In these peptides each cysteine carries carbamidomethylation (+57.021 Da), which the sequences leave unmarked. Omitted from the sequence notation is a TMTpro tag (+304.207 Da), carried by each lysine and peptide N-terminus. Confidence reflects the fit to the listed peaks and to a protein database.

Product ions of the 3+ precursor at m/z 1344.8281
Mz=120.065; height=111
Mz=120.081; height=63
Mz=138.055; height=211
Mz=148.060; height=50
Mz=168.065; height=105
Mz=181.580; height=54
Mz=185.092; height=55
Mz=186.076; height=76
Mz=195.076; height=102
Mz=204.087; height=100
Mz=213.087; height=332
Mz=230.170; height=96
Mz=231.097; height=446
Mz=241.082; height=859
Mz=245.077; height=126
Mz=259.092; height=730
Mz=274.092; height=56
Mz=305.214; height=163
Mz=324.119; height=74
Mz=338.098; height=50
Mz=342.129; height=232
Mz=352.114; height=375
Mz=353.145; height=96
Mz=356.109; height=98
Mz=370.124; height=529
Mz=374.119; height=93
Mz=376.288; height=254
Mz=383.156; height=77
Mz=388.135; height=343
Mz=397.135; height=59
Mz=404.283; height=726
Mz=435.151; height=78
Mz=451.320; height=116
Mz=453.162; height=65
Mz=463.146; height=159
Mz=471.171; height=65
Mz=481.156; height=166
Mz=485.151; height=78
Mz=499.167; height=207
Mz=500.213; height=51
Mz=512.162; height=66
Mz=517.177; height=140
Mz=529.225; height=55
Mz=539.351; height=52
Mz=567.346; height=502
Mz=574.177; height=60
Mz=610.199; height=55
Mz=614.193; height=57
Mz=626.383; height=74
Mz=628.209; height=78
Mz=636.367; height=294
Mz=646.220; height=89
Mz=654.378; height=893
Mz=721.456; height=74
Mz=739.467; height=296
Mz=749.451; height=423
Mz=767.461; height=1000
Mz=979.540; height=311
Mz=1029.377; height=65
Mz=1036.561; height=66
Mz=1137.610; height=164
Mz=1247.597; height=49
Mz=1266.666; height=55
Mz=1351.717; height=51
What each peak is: 120.065 y1 +T | 404.283 b1 +V | 567.346 b2 +Y | 654.378 b3 +S | 767.461 b4 +L | 979.540 b6 +PD | 1036.561 b7 +G | 1137.610 b8 +T | 231.097 y2-H2O | 636.367 b3-H2O | 749.451 b4-H2O | 1266.666 b9-H2O | 376.288 a1 | 539.351 a2 | 626.383 a3 | 739.467 a4 | 185.092 int PD-CO | 213.087 int PD | 241.082 int EE-H2O | 245.077 int ED | 259.092 int EE | 356.109 int EED-H2O | 370.124 int EEE-H2O | 374.119 int EED | 388.135 int EEE | 517.177 int EEEE | 120.081 imm F | 305.214 tag ion
Peptide: VYSLPDGTFS(+79.97)S(+79.97)EEDEEDEEEEEEEEEEEET (35%) or VYSLPDGTFSS(+79.97)EEDEEDEEEEEEEEEEEET(+79.97) (30%) or VYSLPDGTFS(+79.97)SEEDEEDEEEEEEEEEEEET(+79.97) (25%)
The site of the modification is ambiguous.
Protein's organism: Mus musculus
Observed mass: 4031.462 Da

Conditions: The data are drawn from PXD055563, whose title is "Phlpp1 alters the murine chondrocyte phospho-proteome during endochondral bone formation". The sample derives from Mus musculus. The sample: material: chondrocytes; extract: phosphopeptide enriched (Fe-NTA); fraction: 06. Enzyme used for proteolysis: trypsin. Instrument | Orbitrap Fusion Lumos.